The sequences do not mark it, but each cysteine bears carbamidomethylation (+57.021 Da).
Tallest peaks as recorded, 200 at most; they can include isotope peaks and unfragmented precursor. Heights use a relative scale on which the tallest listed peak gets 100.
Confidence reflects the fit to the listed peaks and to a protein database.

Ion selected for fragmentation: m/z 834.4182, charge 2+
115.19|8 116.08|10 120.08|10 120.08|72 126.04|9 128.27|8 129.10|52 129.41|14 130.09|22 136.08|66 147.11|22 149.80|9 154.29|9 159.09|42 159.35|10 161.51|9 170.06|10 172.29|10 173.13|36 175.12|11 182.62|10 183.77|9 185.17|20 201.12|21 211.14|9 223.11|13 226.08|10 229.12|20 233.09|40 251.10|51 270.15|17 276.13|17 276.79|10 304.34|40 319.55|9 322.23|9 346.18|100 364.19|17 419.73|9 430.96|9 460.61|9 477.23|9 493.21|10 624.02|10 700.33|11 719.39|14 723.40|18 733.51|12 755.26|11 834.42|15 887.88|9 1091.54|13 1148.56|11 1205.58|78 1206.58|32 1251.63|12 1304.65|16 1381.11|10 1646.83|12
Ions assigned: 147.11 y(1)+ +K, 719.39 y(7)+, 1091.54 y(10)+ +AWD, 1148.56 y(11)+ +G, 1205.58 y(12)+ +G, 1304.65 y(13)+ +V, 251.10 b(2)+ +YS, 364.19 b(3)+ +L, 129.10 y(1)-H2O+, 130.09 y(1)-NH3+, 201.12 y(2)-NH3+, 233.09 b(2)-H2O+, 346.18 b(3)-H2O+, 223.11 a(2)+, 834.42 precursor++, 136.08 Y immonium, 159.09 W immonium, 1206.58 y(12)+ 13C
Ranking:
- YSLVGGAWDSISDVAK (90%)
Elemental formula: C75H114N18O25; Error: +1.0 ppm; Share of listed intensity explained: 52%; Cleavages seen: 7 of 15; Measured neutral mass: 1666.822 Da; Order not fixed by the main ion series: Y1-S2, A7-D9, S10-A15

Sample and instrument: Proteolysis: trypsin. Instrument = Q Exactive.